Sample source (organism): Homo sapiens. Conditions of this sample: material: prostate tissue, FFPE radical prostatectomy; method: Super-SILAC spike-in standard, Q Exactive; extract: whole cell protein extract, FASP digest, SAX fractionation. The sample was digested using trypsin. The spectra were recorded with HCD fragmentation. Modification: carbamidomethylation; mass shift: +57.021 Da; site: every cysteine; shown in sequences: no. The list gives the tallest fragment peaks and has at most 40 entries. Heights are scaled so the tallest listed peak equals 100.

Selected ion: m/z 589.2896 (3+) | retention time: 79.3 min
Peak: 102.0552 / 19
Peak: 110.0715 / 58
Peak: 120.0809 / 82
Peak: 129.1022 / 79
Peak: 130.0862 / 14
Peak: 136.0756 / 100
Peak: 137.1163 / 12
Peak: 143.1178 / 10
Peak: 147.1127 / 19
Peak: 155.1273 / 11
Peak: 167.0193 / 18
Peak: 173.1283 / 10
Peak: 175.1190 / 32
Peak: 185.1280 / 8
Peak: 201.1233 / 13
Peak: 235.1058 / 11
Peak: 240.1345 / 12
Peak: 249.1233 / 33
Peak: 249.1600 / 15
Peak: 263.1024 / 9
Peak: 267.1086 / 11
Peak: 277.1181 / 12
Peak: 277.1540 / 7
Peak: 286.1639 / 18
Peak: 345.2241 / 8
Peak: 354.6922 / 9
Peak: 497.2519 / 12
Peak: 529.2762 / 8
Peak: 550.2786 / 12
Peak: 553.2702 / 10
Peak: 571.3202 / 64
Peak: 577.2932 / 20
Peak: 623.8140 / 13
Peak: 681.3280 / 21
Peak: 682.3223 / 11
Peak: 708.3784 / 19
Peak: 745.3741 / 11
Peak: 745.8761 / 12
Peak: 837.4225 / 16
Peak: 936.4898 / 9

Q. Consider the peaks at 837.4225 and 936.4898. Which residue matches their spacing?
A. Observed 99.0673, residue mass 99.0684, matched to valine (V).

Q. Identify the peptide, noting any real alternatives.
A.
  FEKN[Deamidated]FYVEHPEVAR: confident, 99%

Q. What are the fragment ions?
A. {"102.0552": "imm(E)", "110.0715": "imm(H)", "120.0809": "imm(F)", "136.0756": "imm(Y)", "175.1190": "y1", "235.1058": "internal N[Deamidated]F-CO", "249.1233": "a2", "263.1024": "internal N[Deamidated]F", "267.1086": "internal EH", "277.1181": "b2", "286.1639": "y5++", "345.2241": "y3", "354.6922": "y6++", "497.2519": "y12+++", "550.2786": "y9++", "571.3202": "y5", "623.8140": "y10++", "681.3280": "y11++", "708.3784": "y6", "745.3741": "y12++", "745.8761": "y12++ M+1", "837.4225": "y7", "936.4898": "y8"}